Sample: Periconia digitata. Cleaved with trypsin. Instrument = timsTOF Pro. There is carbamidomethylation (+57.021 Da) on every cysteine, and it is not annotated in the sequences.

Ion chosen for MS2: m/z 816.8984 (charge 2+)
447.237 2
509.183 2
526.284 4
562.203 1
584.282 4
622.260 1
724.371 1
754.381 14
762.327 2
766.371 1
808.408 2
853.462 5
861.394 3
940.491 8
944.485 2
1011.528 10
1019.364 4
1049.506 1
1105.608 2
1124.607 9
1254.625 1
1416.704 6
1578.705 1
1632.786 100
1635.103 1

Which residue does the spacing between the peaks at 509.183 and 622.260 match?
The distance between the peaks is 113.077, which fits the residue mass of leucine or isoleucine (L/I), 113.084.

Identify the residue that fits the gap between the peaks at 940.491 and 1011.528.
Subtraction gives 71.037, which matches the residue mass of alanine (A) (71.037).

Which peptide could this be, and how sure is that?
TDYEIASVAVHSGQR
ID confidence: secure

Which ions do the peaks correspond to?
447.237	y4
584.282	y5
754.381	y7
853.462	y8
940.491	y9
1011.528	y10
1124.607	y11
1416.704	y13
766.371	y14²⁺
509.183	b4
622.260	b5
1049.506	b10
762.327	b7-H2O
861.394	b8-H2O
1632.786	parent

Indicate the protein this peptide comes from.
Serine-threonine kinase receptor-associated protein (PDIGIT_LOCUS13919, A0A9W4URG6), residues 241 to 255.

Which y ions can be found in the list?
y4, y5, y7, y8, y9, y10, y11, y13 and y14.

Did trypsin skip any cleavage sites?
Missed cleavages: none.

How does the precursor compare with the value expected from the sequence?
Calculated m/z 816.9025 implies an error of -5.0 ppm.